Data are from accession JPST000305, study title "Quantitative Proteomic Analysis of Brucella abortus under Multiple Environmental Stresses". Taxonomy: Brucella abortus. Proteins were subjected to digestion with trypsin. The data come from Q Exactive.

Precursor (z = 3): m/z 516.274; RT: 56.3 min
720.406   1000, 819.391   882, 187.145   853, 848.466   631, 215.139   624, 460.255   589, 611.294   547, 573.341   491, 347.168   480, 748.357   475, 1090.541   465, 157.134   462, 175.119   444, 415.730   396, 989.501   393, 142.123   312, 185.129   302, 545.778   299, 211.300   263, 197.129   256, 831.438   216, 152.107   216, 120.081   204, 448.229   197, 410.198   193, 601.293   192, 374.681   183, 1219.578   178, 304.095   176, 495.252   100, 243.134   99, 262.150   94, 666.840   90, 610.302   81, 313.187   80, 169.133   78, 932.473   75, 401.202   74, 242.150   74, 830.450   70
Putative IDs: {"LTLETGIAHYWSR": "99%"}
Modifications: none
Chemical formula: C71H107N19O20
Calculated monoisotopic mass: 1545.7940 Da
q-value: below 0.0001
Source protein: Phosphoribosyl-AMP cyclohydrolase (hisI, Q57D60)
Position in protein: 55-67
Fragment annotation: internal IA-CO (157.134), y1 (175.119), internal IA (185.129), a2 (187.145), b2-H2O (197.129), b2 (215.139), internal GIA (242.150), internal LE (243.134), y2 (262.150), y5++ (374.681), internal LETG (401.202), y6++ (410.198), y3 (448.229), y8++ (495.252), y9++ (545.778), y10-H2O++ (601.293), y10++ (610.302), y4 (611.294), y11++ (666.840), y5 (748.357), y6 (819.391), y7 (932.473), y8 (989.501), y9 (1090.541), y10 (1219.578)